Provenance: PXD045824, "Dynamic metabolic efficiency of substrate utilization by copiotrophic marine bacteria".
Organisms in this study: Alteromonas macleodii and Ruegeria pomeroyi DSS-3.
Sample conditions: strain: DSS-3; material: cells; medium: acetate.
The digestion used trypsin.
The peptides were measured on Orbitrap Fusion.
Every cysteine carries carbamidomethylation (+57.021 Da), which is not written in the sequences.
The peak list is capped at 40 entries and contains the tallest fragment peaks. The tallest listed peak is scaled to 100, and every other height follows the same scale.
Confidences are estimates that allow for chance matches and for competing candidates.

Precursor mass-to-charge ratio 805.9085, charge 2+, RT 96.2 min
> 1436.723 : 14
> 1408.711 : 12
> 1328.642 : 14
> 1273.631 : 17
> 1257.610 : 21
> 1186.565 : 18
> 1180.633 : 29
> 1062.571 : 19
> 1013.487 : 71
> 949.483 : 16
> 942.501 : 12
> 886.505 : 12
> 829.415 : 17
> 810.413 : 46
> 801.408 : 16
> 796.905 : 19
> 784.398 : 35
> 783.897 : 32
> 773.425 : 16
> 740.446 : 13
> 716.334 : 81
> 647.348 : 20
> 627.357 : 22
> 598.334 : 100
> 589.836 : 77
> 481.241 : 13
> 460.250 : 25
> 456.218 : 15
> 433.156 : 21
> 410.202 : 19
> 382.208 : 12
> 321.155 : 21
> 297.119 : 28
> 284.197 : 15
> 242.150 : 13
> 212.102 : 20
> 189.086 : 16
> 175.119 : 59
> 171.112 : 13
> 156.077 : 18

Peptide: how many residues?
13 residues.

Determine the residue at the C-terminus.
R = arginine.

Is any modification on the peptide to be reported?
No modification to report.

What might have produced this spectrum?
TSEDVLRPDLFYR (prob. 99%)

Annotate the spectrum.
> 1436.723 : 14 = none
> 1408.711 : 12 = none
> 1328.642 : 14 = none
> 1273.631 : 17 = b11
> 1257.610 : 21 = none
> 1186.565 : 18 = none
> 1180.633 : 29 = none
> 1062.571 : 19 = y8-NH3
> 1013.487 : 71 = b9
> 949.483 : 16 = y7-NH3
> 942.501 : 12 = none
> 886.505 : 12 = none
> 829.415 : 17 = none
> 810.413 : 46 = y6
> 801.408 : 16 = b7
> 796.905 : 19 = prec-H2O²⁺
> 784.398 : 35 = none
> 783.897 : 32 = none
> 773.425 : 16 = none
> 740.446 : 13 = none
> 716.334 : 81 = none
> 647.348 : 20 = y10²⁺
> 627.357 : 22 = none
> 598.334 : 100 = y4
> 589.836 : 77 = y9²⁺
> 481.241 : 13 = none
> 460.250 : 25 = none
> 456.218 : 15 = none
> 433.156 : 21 = b4
> 410.202 : 19 = none
> 382.208 : 12 = none
> 321.155 : 21 = y2-NH3
> 297.119 : 28 = none
> 284.197 : 15 = none
> 242.150 : 13 = none
> 212.102 : 20 = none
> 189.086 : 16 = b2
> 175.119 : 59 = y1
> 171.112 : 13 = none
> 156.077 : 18 = none
Probable second peptide in the scan: LGIAADELLPYGHDK (2+, m/z 806.42): 171.112 [b2]; 284.197 [b3]; 456.218 [y4]; 716.334 [y6]; 829.415 [y7]; 942.501 [y8]; 1186.565 [y10]; 1257.610 [y11]; 1328.642 [y12]